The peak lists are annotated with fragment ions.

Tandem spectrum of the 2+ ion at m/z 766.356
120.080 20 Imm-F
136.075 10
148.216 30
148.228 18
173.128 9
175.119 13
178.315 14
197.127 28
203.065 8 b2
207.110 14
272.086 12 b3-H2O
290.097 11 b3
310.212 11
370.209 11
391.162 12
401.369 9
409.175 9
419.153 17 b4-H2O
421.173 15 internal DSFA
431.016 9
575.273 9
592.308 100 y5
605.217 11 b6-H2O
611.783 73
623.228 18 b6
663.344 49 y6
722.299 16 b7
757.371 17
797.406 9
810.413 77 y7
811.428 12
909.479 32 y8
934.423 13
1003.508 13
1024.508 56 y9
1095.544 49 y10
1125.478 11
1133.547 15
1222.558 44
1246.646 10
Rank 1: SDSFADVFAPFNSK
Chance of being right: 99%
Mods: none | Bonds covered: 8 of 13 | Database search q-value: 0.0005 | Stretches of unproven order: S1-D2, P10-K14

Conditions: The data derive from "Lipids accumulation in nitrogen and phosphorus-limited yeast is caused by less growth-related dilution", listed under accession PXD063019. Species listed for the study: Yarrowia lipolytica and Rhodotorula toruloides. Sample details: strain: IFO0880; material: cells; method: label-free data-dependent acquisition, Orbitrap Fusion Lumos. Digested with trypsin. Fragmentation | HCD.